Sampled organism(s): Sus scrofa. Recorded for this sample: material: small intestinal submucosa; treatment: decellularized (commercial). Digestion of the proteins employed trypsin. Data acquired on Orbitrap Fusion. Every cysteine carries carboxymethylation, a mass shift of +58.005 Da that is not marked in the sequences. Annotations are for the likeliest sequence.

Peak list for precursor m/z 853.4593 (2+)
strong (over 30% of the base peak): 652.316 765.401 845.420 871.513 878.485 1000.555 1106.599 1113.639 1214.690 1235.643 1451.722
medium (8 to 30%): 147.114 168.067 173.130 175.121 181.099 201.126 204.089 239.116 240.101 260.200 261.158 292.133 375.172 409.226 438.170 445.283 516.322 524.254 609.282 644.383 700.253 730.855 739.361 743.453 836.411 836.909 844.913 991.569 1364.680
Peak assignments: 147.11 = y1; 173.13 = a2; 201.13 = b2; 260.20 = y2; 445.28 = y4; 516.32 = y5; 644.38 = y6; 743.45 = y7; 871.51 = y9; 1000.56 = y10; 1113.64 = y11; 1214.69 = y12
Proposed peptide: SIYQTLEGAVQAGQLK
Estimated confidence: 0.99
Formula: C75H124N20O25; Monoisotopic mass: 1704.9046 Da; Precursor error: -0.4 ppm